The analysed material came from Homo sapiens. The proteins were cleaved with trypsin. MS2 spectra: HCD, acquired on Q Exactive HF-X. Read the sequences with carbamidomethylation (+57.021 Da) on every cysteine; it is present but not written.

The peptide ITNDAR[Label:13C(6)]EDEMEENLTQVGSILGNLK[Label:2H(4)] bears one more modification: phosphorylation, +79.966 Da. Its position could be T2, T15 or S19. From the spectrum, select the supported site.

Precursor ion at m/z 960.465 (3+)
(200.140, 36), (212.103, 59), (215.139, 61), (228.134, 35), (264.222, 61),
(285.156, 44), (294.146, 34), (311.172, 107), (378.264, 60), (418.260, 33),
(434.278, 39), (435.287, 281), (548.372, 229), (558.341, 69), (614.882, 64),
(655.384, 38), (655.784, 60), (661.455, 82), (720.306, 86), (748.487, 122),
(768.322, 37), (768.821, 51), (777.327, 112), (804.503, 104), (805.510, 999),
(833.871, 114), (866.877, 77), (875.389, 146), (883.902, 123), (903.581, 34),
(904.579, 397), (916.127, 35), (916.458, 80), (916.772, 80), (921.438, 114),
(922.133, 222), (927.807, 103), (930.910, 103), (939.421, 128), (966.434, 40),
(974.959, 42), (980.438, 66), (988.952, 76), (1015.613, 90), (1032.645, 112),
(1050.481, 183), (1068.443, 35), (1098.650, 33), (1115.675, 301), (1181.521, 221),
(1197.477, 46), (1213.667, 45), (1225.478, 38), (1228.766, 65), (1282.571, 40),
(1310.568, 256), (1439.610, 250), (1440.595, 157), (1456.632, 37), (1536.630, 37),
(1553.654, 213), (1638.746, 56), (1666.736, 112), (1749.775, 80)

The modification is placed on T15, which gives ITNDAR[Label:13C(6)]EDEMEENLT[Phospho]QVGSILGNLK[Label:2H(4)]. y7 at 748.487, y8 at 805.510 and y9 at 904.579 can be explained by T15 but not by S19. The observation of b10 at 1181.521, b11 at 1310.568 and b12 at 1439.610 is consistent with T15 and inconsistent with T2.

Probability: 99%
Peak assignments:
- 805.510: y8
- 904.579: y9
- 1115.675: y11-H3PO4
- 435.287: y4
- 1310.568: b11
- 1439.610: b12
- 548.372: y5
- 1181.521: b10
- 1553.654: b13
- 1050.481: b9
- 875.389: b15-H3PO4++
- 939.421: b16-H3PO4++
- 748.487: y7
- 833.871: b14++
- 921.438: b8
- 1032.645: y10
- 777.327: b13++
- 1666.736: b14
- 311.172: b3-H2O
- 927.807: prec-H3PO4+++
- 1015.613: y10-NH3
- 720.306: b12++
- 661.455: y6
- 1749.775: b15-H3PO4
- 988.952: b17-H3PO4++
- 558.341: y11-H3PO4++
- 1228.766: y12-H3PO4
- 614.882: y12-H3PO4++
- 264.222: y2
- 215.139: b2
- 655.784: b11++
- 378.264: y3
- 1638.746: a14
- 768.821: b13-NH3++
- 285.156: QVG internal
- 1282.571: a11
- 1536.630: b13-NH3
- 768.322: b13-H2O++
- 200.140: NL-CO internal
- 228.134: NL internal
- 418.260: y4-NH3